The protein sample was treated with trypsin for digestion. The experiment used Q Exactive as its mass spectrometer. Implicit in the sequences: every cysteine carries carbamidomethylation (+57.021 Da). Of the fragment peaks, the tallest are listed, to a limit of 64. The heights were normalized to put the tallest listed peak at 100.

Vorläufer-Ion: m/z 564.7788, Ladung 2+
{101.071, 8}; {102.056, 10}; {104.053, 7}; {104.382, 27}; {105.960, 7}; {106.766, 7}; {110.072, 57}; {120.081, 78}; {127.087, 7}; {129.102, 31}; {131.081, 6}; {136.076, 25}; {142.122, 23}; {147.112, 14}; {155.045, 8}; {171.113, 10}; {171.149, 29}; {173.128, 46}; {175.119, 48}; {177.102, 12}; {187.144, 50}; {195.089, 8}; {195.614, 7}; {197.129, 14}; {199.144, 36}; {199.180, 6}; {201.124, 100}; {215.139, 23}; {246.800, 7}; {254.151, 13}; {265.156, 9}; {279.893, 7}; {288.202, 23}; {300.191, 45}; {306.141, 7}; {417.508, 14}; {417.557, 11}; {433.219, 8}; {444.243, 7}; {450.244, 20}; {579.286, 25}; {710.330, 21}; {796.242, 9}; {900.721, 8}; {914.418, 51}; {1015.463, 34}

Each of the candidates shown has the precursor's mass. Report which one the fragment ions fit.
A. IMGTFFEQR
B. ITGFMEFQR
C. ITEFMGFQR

B (ITGFMEFQR). For the b and y ions, the match counts are 3 for A, 7 for B and 5 for C.

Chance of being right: 99%
Fragment annotation: 101.071 imm. Q, 102.056 imm. E, 104.053 imm. M, 120.081 imm. F, 175.119 y1, 187.144 a2, 197.129 b2-H2O, 215.139 b2, 254.151 b3-H2O, 433.219 y3-NH3, 450.244 y3, 579.286 y4, 710.330 y5, 914.418 y7, 1015.463 y8